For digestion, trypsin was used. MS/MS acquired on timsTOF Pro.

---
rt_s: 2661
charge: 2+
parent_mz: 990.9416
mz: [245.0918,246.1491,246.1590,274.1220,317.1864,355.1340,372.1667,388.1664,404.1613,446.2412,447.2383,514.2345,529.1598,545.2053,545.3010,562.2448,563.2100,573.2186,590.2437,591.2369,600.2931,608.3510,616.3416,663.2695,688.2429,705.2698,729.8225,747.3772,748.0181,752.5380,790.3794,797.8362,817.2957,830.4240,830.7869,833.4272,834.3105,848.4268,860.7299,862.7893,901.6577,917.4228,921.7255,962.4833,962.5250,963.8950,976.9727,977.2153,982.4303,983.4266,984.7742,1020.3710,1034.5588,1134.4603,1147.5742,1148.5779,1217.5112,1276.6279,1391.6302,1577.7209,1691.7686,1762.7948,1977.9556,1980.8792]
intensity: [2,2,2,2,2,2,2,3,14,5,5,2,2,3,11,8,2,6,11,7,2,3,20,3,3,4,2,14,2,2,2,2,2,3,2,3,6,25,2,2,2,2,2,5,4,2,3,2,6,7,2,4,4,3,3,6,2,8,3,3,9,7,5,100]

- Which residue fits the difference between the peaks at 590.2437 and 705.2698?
  The difference is 115.0261, which corresponds to aspartate (D), residue mass 115.0269.

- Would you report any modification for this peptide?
  The answer is no.

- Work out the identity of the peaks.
  246.1590: y2; 446.2412: y4; 545.3010: y5; 616.3416: y6; 747.3772: y7; 848.4268: y8; 1147.5742: y11; 1276.6279: y12; 1391.6302: y13; 1577.7209: y14; 1691.7686: y15; 1762.7948: y16; 404.1613: b4; 590.2437: b5; 705.2698: b6; 834.3105: b7; 1020.3710: b9; 830.4240: y8-H2O; 573.2186: b5-NH3; 688.2429: b6-NH3; 817.2957: b7-NH3; 562.2448: a5; 982.4303: precursor-NH3++; 1980.8792: precursor; 372.1667: int(ANW)

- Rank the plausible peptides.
  SMANWDEDALTMAVEAAR [secure, 99%]

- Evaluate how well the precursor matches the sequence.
  Theoretical m/z = 990.9431, thus error = -1.5 ppm.

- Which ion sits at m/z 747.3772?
  The ion observed at m/z 747.3772 is y7. It represents the last 7 residues (MAVEAAR), charge 1+.

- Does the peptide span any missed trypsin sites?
  The peptide contains none.